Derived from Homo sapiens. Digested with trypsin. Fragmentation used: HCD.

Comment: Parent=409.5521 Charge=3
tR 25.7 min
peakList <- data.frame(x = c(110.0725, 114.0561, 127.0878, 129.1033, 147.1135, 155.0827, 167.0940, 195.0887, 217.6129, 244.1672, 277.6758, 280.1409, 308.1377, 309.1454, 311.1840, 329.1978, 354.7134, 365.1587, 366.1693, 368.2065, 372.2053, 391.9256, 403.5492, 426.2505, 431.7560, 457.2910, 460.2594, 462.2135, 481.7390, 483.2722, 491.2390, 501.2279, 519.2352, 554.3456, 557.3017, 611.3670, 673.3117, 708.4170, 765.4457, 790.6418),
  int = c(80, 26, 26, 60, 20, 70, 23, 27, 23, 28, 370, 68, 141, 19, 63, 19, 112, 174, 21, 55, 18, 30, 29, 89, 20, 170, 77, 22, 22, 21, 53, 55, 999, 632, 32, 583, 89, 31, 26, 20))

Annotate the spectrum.
y(1)+	147.11
y(2)+	244.17
y(4)+	457.29
y(5)+	554.35
y(5)++	277.68
y(6)+	611.37
y(7)+	708.42
y(7)++	354.71
y(8)+	765.45
y(9)++	431.76
y(10)++	460.26
y(12)++	557.30
b(1)+	114.06
b(3)+	308.14
b(4)+	365.16
b(5)+	462.21
b(6)+	519.24
b(8)+	673.31
y(1)-H2O+	129.10
b(6)-H2O+	501.23
a(3)+	280.14
a(6)+	491.24
p-H2O+++	403.55
GP-CO internal	127.09
GP internal	155.08
GH-CO internal	167.09
GH internal	195.09
PGR internal	311.18
GPGR internal	368.21
imm(H)	110.07

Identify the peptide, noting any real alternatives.
[Acetyl]-AGHGPGPGPGRPK
Confidence: 99%

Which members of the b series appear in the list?
b1, b3, b4, b5, b6 and b8.

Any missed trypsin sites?
There are none.

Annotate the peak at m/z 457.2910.
Ion y(4)+ is the peak at m/z 457.2910: the last 4 residues (GRPK), charge 1+.